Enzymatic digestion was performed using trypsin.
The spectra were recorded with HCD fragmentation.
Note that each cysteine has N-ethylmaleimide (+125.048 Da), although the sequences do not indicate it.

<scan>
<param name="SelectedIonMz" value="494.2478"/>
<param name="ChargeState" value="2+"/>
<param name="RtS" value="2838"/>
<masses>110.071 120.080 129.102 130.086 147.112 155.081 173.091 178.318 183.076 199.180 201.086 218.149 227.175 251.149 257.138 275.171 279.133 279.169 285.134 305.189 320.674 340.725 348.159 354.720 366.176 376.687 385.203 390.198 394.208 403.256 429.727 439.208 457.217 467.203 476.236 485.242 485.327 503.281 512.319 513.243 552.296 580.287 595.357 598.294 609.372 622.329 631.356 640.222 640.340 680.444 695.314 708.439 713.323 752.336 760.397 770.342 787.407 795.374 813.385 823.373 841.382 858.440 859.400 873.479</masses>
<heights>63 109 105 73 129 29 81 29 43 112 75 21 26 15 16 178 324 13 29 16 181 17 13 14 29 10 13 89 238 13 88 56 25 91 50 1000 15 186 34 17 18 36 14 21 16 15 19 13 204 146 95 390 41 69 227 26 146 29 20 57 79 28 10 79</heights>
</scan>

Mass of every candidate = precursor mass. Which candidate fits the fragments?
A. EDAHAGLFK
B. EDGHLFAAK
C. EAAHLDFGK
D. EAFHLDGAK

D, that is, EAFHLDGAK. The matched b and y ions number 4 for A, 7 for B, 7 for C and 16 for D.

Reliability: 0.99
Fragment matches: 485.24: precursor-H2O^2, 394.21: y7^2, 640.34: y6, 503.28: y5, 320.67: y6^2, 275.17: y3, 787.41: y7, 147.11: y1, 120.08: immonium F, 129.10: y1-H2O, 695.31: b6-H2O, 467.20: b4-H2O, 390.20: y4, 429.73: y8^2, 173.09: a2, 841.38: b8, 201.09: b2, 130.09: y1-NH3, 752.34: b7-H2O, 110.07: immonium H, 823.37: b8-H2O, 183.08: b2-H2O, 713.32: b6, 580.29: b5-H2O, 366.18: int HLD, 285.13: int FH, 858.44: y8, 770.34: b7, 218.15: y2, 598.29: b5, 813.39: a8, 513.24: int FHLD, 257.14: int FH-CO, 251.15: int HL, 622.33: y6-H2O, 385.20: y7-H2O^2